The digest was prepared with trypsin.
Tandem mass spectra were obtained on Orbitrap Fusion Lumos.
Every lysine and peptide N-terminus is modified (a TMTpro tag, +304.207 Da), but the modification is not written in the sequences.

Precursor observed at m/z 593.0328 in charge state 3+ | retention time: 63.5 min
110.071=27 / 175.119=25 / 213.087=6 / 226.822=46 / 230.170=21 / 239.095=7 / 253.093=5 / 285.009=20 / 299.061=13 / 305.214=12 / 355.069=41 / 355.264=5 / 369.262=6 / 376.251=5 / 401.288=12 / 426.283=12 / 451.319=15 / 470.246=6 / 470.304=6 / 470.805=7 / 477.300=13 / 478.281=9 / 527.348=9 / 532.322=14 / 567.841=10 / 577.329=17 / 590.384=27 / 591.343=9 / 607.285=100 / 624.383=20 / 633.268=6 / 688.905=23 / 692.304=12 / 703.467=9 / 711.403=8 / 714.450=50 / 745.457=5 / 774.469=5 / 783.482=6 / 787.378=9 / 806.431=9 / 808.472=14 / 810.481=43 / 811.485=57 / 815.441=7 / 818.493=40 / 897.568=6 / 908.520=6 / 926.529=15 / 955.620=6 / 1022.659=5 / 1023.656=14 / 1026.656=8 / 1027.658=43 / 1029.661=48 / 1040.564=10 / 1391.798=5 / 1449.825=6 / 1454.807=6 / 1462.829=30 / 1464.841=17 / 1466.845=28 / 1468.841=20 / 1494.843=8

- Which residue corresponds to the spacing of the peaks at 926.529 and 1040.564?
  The peaks are 114.035 apart, matching asparagine (N) with residue mass 114.043.

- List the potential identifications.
  KNPDALELIR
Confidence: confident

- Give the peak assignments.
  m/z 175.119: y1
m/z 305.214: intact tag
m/z 369.262: b1 2+
m/z 401.288: y3
m/z 426.283: b2 2+
m/z 532.322: b4 2+
m/z 567.841: b5 2+
m/z 624.383: b6 2+
m/z 688.905: b7 2+
m/z 714.450: y6
m/z 908.520: y8-H2O
m/z 926.529: y8
m/z 1040.564: y9

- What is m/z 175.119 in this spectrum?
  Peak at m/z 175.119, assigned y1: the last residue (R), charge 1+.

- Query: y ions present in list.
  y1, y3, y6, y8 and y9.